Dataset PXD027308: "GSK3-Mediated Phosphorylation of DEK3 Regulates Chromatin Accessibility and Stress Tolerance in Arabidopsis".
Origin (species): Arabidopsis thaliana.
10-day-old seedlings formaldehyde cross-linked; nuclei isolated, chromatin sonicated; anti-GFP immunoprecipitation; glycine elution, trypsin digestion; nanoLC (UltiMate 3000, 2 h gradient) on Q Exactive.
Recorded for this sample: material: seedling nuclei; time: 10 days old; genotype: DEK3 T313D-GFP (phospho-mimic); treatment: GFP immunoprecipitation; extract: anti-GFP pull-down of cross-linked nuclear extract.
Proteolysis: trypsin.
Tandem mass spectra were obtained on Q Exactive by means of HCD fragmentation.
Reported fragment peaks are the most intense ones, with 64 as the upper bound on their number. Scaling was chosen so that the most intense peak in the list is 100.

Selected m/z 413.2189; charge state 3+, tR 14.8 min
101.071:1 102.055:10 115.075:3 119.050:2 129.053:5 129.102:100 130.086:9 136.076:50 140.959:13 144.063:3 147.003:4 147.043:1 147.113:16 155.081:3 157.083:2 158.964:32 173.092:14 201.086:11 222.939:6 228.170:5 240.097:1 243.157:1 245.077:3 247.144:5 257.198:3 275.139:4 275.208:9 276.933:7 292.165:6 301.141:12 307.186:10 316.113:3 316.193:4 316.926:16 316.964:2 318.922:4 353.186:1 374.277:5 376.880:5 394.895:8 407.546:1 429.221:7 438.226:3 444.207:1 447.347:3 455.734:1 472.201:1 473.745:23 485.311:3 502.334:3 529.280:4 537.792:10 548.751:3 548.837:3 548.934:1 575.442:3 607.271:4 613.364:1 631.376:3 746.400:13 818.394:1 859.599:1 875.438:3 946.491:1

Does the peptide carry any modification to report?
Negative.

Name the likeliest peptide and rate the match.
YKAEDEQVKK 99%

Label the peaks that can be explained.
101.071 = Q immonium, 102.055 = E immonium, 129.102 = y1-H2O, 130.086 = y1-NH3, 136.076 = Y immonium, 147.113 = y1, 243.157 = y4-NH3²⁺, 257.198 = y2-H2O, 275.139 = b2-NH3, 275.208 = y2, 292.165 = b2, 307.186 = y5-H2O²⁺, 316.113 = int. AED, 316.193 = y5²⁺, 374.277 = y3, 407.546 = prec-NH3³⁺, 429.221 = y7-H2O²⁺, 438.226 = y7²⁺, 444.207 = int. KAED, 472.201 = int. DEQV, 473.745 = y8²⁺, 485.311 = y4-NH3, 502.334 = y4, 529.280 = y9-NH3²⁺, 537.792 = y9²⁺, 607.271 = b5, 613.364 = y5-H2O, 631.376 = y5, 746.400 = y6, 875.438 = y7, 946.491 = y8

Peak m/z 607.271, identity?
Ion: b5. m/z: 607.271. Corresponds to the first 5 residues (YKAED), charge 1+.

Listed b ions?
b2 and b5.

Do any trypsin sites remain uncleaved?
Count: 2. Location: after K2 and K9.

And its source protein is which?
Heat shock 70 kDa protein 5 (HSP70-5, Q9S9N1), residues 530 to 539; the same sequence is also encoded elsewhere (other genes: 1).